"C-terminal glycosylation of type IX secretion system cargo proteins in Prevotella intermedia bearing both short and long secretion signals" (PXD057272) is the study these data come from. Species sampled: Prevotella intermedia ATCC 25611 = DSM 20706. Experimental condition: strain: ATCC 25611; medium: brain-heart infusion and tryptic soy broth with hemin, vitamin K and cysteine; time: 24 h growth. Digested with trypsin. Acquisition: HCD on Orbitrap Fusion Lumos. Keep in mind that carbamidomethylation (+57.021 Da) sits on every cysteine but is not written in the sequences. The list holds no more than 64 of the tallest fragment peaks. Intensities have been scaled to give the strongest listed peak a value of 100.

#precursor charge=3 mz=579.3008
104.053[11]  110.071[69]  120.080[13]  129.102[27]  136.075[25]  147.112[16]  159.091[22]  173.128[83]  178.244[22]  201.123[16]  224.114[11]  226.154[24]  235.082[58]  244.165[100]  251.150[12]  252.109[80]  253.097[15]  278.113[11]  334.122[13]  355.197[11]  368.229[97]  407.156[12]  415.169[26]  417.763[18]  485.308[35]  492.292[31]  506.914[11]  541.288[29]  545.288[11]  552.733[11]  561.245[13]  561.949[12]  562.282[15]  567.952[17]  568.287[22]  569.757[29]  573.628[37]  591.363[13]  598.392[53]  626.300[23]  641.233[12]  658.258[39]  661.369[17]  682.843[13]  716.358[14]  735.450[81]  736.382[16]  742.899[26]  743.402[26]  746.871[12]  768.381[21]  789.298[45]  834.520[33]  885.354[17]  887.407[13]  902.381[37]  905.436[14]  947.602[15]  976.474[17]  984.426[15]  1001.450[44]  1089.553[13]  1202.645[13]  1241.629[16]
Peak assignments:
147.11,y1
244.17,y2
485.31,y4
598.39,y5
735.45,y6
368.23,y6++
834.52,y7
417.76,y7++
947.60,y8
661.37,y11++
742.90,y12++
541.29,y13+++
252.11,b2
415.17,b3
658.26,b5
789.30,b6
902.38,b7
1001.45,b8
569.76,b9++
626.30,b10++
682.84,b11++
746.87,b12++
129.10,y1-H2O
226.15,y2-H2O
355.20,y3-NH3
235.08,b2-NH3
641.23,b5-NH3
885.35,b7-NH3
984.43,b8-NH3
561.25,b9-NH3++
224.11,a2
573.63,p-NH3+++
251.15,internal HL
278.11,internal YN
407.16,internal YNE
492.29,internal HLLQ
104.05,imm. M
110.07,imm. H
136.08,imm. Y
743.40,y12++ isotope
Assignment: NHYNEMLVHLLQPK (near certain, 99%)
Formula: C78H122N22O21S; Bonds covered: 12 of 13; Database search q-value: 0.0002
Apparently also in the isolation window: TVWM(+15.99)LLAFAEHHHK/3 at m/z 579.29, with b2 201.12, y7 905.44, y8 976.47, y9 1089.55, y10 1202.65